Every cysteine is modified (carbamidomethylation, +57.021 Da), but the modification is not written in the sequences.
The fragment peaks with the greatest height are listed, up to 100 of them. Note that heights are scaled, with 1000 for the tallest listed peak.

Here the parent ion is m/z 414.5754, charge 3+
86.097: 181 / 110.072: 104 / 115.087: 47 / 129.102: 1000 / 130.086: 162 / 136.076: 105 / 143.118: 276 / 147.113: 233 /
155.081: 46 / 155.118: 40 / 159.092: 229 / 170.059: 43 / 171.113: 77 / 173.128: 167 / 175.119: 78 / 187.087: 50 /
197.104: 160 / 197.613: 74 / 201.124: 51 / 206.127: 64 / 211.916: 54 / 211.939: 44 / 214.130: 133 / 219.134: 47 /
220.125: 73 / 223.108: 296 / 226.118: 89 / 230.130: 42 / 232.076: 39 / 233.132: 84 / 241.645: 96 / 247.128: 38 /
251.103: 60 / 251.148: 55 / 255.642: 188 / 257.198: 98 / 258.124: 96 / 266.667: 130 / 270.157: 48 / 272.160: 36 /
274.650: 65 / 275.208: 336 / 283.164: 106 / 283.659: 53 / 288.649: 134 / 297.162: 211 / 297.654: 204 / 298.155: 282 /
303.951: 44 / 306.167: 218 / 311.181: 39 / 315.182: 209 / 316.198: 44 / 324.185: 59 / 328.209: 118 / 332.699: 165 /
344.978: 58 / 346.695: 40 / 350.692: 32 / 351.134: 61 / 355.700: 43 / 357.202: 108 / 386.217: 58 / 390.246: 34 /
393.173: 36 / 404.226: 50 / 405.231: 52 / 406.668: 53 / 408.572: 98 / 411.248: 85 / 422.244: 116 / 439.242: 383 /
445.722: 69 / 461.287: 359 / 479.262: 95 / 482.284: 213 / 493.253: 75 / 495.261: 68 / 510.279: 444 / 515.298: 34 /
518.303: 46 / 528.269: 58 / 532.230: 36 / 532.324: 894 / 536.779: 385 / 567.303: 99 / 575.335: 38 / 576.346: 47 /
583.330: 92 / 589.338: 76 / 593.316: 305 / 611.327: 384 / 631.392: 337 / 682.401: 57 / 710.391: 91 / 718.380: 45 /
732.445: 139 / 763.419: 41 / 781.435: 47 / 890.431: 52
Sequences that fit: {"GRPQATVAWKK": "99%"}
Mods: none | Chemical formula: C56H92N18O14 | Precursor error: +0.3 ppm | Intensity explained: 67% | Backbone bonds with an ion: 9 of 10 | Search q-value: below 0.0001 | Protein match: Titin (Ttn, A2ASS6) | Position in protein: 27209-27219 | Neutral mass: 1240.704 Da
Labelled peaks: 129.102 is y(1)-H2O, 130.086 is y(1)-NH3, 143.118 is int VA-CO, 147.113 is y(1), 159.092 is imm. W, 171.113 is int VA, 173.128 is int TV-CO, 197.104 is b(2)-NH3, 201.124 is int TV, 214.130 is b(2), 220.125 is b(4)^2, 226.118 is int PQ, 230.130 is int AW-CO, 247.128 is b(5)-NH3^2, 255.642 is b(5)^2, 257.198 is y(2)-H2O, 258.124 is int AW, 266.667 is y(4)^2, 272.160 is int ATV, 275.208 is y(2), 297.162 is b(6)-H2O^2, 297.654 is b(6)-NH3^2, 306.167 is b(6)^2, 311.181 is b(3), 315.182 is int WK, 316.198 is y(5)^2, 346.695 is b(7)-H2O^2, 355.700 is b(7)^2, 386.217 is int AWK, 408.572 is prec-H2O^3, 411.248 is a(4), 439.242 is b(4), 461.287 is y(3), 482.284 is a(5), 493.253 is b(5)-NH3, 510.279 is b(5), 515.298 is y(4)-NH3, 532.324 is y(4), 583.330 is a(6), 593.316 is b(6)-H2O, 611.327 is b(6), 631.392 is y(5), 682.401 is a(7), 710.391 is b(7), 732.445 is y(6), 763.419 is b(8)-H2O, 781.435 is b(8)

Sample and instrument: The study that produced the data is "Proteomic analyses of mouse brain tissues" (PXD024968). The sample was obtained from Mus musculus. Cleavage enzyme: trypsin. Fragmentation: HCD; instrument: Q Exactive HF.